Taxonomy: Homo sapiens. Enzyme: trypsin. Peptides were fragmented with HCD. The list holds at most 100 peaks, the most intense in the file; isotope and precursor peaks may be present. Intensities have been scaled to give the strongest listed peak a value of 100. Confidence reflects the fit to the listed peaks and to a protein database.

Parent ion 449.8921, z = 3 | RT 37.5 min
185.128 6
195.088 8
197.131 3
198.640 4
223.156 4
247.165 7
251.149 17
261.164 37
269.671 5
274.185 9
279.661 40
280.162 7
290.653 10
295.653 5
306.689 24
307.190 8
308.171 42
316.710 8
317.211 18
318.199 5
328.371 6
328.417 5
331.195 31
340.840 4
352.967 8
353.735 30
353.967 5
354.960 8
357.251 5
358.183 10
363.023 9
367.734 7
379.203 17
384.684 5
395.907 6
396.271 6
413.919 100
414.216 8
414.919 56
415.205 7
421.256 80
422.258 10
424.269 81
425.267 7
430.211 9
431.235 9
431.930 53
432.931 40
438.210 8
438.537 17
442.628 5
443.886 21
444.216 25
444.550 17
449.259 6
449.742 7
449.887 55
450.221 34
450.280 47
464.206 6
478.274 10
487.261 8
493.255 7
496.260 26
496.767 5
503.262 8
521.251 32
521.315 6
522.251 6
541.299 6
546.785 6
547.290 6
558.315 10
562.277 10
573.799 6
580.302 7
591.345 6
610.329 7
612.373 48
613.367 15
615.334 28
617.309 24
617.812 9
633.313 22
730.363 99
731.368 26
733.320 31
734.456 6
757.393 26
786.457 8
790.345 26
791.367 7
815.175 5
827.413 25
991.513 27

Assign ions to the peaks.
  274.185 y2
  279.661 y4(2+)
  280.162 y4(2+) M+1
  308.171 y5(2+)
  358.183 b3
  414.216 y7(2+)
  421.256 y3
  422.258 y3 M+1
  443.886 p-H2O(3+)
  444.216 p-NH3(3+)
  444.550 p-NH3(3+) M+1
  449.887 p(3+)
  450.221 p(3+) M+1
  464.206 b8(2+)
  493.255 a4
  521.251 b4
  522.251 b4 M+1
  558.315 y4
  573.799 y9(2+)
  615.334 y5
  617.309 y10(2+)
  617.812 y10(2+) M+1
  730.363 y6
  731.368 y6 M+1
  733.320 b6
  790.345 b7
  827.413 y7

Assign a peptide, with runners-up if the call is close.
NSRYPN[Deamidated]GHFVR (prob. 99%)

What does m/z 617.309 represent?
At m/z 617.309 the ion is y10(2+), which denotes the last 10 residues (SRYPNGHFVR), charge 2+.

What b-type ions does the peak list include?
b3, b4, b6, b7 and b8.

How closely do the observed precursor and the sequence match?
m/z (calc) = 449.8899; error = +4.8 ppm.

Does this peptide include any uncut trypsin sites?
1 left uncut: after R3.